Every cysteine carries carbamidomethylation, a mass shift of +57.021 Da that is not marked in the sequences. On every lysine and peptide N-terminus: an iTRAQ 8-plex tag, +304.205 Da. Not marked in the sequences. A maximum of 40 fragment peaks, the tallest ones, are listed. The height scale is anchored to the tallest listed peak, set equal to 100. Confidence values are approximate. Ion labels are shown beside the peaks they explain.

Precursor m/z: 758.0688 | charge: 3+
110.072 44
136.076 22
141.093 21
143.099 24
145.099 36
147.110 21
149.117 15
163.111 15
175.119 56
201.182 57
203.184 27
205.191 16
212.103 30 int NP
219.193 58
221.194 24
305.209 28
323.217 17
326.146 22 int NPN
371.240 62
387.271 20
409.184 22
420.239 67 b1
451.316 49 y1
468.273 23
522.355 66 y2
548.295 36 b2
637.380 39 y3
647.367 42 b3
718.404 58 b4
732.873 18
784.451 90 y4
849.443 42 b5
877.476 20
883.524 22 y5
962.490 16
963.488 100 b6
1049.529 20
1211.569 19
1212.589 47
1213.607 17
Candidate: N[Deamidated]QVAMNPNNTVFDAK, 98%
Modified residues: deamidation on N1 | Matched intensity: 46% | Backbone bonds with an ion: 11 of 14 | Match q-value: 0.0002 | Precursor neutral mass: 2271.185 Da

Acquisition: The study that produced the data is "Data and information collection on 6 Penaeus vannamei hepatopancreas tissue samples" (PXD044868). This one is from Penaeus vannamei. Recorded for this sample: material: hepatopancreas; treatment: white spot syndrome virus infection; time: 12 h post infection. Protease: trypsin. Acquisition was done on Q Exactive HF.